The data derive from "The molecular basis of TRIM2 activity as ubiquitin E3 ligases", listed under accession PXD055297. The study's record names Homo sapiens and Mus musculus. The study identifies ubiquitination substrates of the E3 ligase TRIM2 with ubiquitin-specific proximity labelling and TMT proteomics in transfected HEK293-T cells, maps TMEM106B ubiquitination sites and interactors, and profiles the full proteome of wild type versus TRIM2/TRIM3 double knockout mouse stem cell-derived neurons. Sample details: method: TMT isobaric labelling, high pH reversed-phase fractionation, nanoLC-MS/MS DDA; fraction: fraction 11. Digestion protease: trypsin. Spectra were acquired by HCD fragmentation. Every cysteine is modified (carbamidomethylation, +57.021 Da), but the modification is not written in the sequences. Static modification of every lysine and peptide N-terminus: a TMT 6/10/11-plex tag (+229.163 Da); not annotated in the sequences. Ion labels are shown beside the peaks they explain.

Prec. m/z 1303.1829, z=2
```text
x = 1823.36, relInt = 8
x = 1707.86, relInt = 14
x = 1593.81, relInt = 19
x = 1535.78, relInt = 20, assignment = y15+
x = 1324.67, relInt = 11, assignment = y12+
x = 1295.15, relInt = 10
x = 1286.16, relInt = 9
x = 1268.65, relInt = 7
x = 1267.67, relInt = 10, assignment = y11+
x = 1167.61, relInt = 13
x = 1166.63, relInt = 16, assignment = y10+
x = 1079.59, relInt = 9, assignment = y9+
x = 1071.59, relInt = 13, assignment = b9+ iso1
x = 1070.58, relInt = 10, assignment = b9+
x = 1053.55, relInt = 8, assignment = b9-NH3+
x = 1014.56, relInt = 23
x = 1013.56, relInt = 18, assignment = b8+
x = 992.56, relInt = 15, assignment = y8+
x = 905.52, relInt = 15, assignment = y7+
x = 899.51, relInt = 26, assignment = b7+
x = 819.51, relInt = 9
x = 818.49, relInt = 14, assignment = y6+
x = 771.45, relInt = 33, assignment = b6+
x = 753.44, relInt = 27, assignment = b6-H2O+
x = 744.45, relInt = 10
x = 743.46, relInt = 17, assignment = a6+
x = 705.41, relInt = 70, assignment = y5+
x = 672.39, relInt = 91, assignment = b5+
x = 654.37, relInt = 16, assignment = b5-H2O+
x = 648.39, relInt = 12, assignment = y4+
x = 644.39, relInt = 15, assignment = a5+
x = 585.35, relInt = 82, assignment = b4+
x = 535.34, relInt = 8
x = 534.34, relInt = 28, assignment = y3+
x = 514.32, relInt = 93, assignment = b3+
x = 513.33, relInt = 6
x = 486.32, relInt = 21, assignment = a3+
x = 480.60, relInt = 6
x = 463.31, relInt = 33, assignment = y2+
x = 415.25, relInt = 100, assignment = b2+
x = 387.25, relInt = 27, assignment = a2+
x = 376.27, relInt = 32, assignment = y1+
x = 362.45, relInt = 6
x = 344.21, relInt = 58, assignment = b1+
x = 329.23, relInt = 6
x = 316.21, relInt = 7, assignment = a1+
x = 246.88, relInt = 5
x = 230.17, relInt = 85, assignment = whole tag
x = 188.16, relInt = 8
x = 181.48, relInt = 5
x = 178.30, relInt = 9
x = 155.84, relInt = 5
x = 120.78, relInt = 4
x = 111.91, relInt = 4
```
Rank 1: NAVASVQNGPGGGTSSSSIGNASK
Estimated probability: 0.99
Molecular formula: C101[13C]8H183N31[15N]2O40; Cleavages seen: 21 of 23; Neutral mass: 2604.351 Da